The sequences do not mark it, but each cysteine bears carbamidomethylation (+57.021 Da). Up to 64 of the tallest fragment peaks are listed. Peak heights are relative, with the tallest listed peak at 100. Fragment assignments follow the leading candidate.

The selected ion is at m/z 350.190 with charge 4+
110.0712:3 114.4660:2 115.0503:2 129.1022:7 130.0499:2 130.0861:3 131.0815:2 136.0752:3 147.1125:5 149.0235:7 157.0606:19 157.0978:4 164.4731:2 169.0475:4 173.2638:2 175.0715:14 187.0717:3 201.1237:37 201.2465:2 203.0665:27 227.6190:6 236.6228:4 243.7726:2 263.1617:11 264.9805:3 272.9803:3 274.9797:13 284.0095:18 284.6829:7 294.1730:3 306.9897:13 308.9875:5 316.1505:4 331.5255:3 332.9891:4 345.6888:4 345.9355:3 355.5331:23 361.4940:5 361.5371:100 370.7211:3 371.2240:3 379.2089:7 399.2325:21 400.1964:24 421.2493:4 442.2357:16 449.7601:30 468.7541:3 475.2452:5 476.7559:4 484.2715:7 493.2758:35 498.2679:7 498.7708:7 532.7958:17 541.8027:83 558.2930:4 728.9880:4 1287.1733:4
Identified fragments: {"y1 +K": 147.1125, "y4^2 +HLQ": 263.1617, "y6^2 +SK": 370.7211, "y7^2 +T": 421.2493, "y8^2 +G": 449.7601, "y9^2 +S": 493.2758, "y10^2 +P": 541.8027, "y10^3": 361.5371, "y11^3 +I": 399.2325, "b2 +SD": 203.0665, "b3 +I": 316.1505, "y1-H2O": 129.1022, "y1-NH3": 130.0861, "y9-H2O^2": 484.2715, "y10-H2O^2": 532.7958, "a2": 175.0715, "prec-H2O^4": 345.6888, "prec-NH3^4": 345.9355, "internal HLQ": 379.2089, "internal PSGTSK": 558.2930, "imm H": 110.0712}
Candidate: SDIPSGTSKHLQK [firm]
Mods: none
Chemical formula: C59H100N18O21
Theoretical neutral mass: 1396.7310 Da
Share of listed intensity explained: 58%
Bonds covered: 8 of 12
Protein's organism: Homo sapiens
Neutral mass: 1396.731 Da
Order not shown by the fragments: S1-D2, S8-K9, H10-Q12

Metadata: Material from Homo sapiens was analysed. Protease used: trypsin. Fragmented by HCD.